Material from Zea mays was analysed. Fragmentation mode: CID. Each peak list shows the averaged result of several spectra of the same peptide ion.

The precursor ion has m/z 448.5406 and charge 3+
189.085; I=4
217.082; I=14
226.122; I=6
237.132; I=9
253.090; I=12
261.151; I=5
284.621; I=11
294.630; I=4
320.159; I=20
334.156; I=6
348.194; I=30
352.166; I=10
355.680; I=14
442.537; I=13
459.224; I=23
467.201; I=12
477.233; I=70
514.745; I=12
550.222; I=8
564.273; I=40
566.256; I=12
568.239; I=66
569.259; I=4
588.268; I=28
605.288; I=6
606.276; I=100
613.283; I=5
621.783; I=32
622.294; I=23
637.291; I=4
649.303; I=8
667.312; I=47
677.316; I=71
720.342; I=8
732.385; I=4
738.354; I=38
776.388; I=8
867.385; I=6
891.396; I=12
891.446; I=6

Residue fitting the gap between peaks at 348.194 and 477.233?
With a residue mass of 129.043, glutamate (E) matches the gap of 129.039.

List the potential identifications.
TDVHDVAEESNK
Confidence in the match: 0.99
Alternative assignments: none in contention

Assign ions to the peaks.
261.151 y2+ | 348.194 y3+ | 477.233 y4+ | 606.276 y5+ | 677.316 y6+ | 776.388 y7+ | 891.396 y8+ | 514.745 y9++ | 564.273 y10++ | 621.783 y11++ | 217.082 b2+ | 568.239 b5+ | 284.621 b5++ | 667.312 b6+ | 334.156 b6++ | 738.354 b7+ | 867.385 b8+ | 459.224 y4-H2O+ | 588.268 y5-H2O+ | 294.630 y5-H2O++ | 613.283 y11-NH3++ | 550.222 b5-H2O+ | 649.303 b6-H2O+ | 720.342 b7-H2O+ | 189.085 a2+ | 442.537 parent-H2O+++ | 237.132 VH internal | 253.090 HD internal | 352.166 DVH internal | 622.294 y11++ M+1